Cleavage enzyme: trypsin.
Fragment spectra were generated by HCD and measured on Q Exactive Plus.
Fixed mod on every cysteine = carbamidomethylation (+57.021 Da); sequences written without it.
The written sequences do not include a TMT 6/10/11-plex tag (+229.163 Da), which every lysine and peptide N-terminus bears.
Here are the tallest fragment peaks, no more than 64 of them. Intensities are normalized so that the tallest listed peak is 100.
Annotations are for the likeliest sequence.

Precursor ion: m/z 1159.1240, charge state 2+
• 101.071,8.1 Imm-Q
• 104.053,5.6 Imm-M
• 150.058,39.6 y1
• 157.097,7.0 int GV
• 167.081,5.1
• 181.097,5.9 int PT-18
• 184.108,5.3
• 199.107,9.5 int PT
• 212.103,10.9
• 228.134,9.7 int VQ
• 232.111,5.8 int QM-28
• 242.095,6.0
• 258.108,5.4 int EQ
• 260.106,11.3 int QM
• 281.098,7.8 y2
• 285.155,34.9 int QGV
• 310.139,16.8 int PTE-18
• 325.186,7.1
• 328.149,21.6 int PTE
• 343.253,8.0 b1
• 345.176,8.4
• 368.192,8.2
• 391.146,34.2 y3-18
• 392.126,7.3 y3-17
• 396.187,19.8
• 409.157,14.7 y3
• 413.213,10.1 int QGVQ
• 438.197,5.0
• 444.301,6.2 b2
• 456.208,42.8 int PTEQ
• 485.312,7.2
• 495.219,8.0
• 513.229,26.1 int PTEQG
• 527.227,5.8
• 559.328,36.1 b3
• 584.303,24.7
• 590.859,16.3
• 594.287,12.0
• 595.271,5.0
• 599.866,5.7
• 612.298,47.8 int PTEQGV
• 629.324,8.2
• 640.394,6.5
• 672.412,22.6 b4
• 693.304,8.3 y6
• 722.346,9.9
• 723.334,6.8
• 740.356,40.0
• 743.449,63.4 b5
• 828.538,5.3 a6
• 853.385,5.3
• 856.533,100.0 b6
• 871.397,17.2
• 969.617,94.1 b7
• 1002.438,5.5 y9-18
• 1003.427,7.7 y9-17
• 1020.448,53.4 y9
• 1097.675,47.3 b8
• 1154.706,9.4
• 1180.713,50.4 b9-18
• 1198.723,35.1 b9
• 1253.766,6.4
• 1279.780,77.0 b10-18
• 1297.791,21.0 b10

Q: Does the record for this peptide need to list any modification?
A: No.

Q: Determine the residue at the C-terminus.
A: Residue: methionine (M).

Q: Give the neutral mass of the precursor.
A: 2316.233 Da, from (m/z − 1.00728) × 2.

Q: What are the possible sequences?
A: LTDLALIQTVPTEQGVQMM
Estimated confidence: 99%
Other contenders: n/a

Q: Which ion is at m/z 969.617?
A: m/z 969.617 is identified as b7, representing the first 7 residues (LTDLALI), charge 1+.